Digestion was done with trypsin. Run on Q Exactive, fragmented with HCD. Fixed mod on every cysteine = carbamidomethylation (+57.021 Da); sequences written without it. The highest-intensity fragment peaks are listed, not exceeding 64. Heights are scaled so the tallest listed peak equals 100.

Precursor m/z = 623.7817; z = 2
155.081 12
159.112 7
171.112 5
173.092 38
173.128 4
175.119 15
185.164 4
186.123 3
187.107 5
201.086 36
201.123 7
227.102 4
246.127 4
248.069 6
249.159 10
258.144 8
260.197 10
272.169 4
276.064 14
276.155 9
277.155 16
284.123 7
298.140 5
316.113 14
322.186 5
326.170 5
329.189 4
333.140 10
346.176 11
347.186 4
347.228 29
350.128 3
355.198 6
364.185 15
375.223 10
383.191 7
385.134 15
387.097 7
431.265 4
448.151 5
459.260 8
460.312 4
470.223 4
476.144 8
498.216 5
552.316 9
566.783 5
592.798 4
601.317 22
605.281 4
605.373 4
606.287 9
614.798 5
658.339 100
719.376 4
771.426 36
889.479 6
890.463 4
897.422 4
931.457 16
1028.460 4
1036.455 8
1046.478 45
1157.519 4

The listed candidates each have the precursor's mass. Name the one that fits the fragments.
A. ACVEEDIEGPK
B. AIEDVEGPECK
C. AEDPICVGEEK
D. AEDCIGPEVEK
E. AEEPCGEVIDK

D

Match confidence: very strong
Annotated peaks:
155.081 internal GP
171.112 internal IG
173.092 a2
201.086 b2
227.102 internal PE
248.069 internal DC-CO
258.144 y2-H2O
276.064 internal DC
276.155 y2
284.123 internal GPE
316.113 b3
326.170 internal PEV
375.223 y3
383.191 internal GPEV
448.151 a4
476.144 b4
601.317 y5
658.339 y6
771.426 y7
931.457 y8
1046.478 y9
1157.519 y10-H2O